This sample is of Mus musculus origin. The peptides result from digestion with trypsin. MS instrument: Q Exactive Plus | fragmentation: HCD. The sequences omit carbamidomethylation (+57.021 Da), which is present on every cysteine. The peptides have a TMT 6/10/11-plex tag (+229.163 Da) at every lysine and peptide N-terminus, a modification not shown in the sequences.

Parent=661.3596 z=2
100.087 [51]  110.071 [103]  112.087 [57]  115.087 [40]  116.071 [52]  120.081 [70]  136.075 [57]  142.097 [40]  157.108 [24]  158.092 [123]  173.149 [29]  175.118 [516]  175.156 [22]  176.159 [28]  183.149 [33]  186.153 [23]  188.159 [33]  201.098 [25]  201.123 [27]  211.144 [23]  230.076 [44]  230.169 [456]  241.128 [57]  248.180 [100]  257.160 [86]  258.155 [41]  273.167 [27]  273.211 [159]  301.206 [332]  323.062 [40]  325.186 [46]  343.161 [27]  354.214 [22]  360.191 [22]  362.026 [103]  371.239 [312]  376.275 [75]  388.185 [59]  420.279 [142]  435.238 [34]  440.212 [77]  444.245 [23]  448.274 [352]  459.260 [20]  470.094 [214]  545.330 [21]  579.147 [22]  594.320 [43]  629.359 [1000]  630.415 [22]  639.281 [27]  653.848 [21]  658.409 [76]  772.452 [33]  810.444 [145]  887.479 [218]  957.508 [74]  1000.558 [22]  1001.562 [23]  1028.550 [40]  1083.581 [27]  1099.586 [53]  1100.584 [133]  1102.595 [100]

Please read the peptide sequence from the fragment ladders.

Taking the precursor at m/z 661.3596 with its charge of 2+, we get a neutral mass of 1320.705 Da.

From a start of one proton (1.007), the b ions read from the N-terminal end:
b1 301.206: +300.199 = A with the terminal +229.16
b2 448.274: +147.068 = F
b3 545.330: +97.056 = P
b4 658.409: +113.079 = L/I
b5 772.452: +114.043 = N
b6 887.479: +115.027 = D
b7 1000.558: +113.079 = L/I
Mass difference, last b ion to MH+ minus H2O: 303.14 = perhaps M(+15.99) + R (order unknown)

Combined: AFPLNDL(303.14 Da). These steps give only the mass of each gap. L stands for leucine or isoleucine, which have the same mass.

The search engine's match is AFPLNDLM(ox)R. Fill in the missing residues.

303.14 = M(ox)R (calculated 303.137)
Total: 1320.706 Da calculated, 1320.705 Da from the precursor.

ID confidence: almost certain, 99%
Peaks accounted for: 629.359 p-CH4SO++; 175.118 y1; 230.169 intact tag; 448.274 b2; 301.206 b1; 371.239 y3-CH4SO; 887.479 b6; 273.211 a1; 810.444 y7-CH4SO; 420.279 a2; 158.092 y1-NH3; 440.212 internal PLND; 658.409 b4; 957.508 y8-CH4SO; 120.081 imm F; 112.087 imm R-NH3; 325.186 internal PLN; 258.155 y2-CH4SO; 435.238 y3; 772.452 b5; 343.161 internal LND; 157.108 y1-H2O; 1001.562 b7 isotope; 1000.558 b7; 630.415 a4; 545.330 b3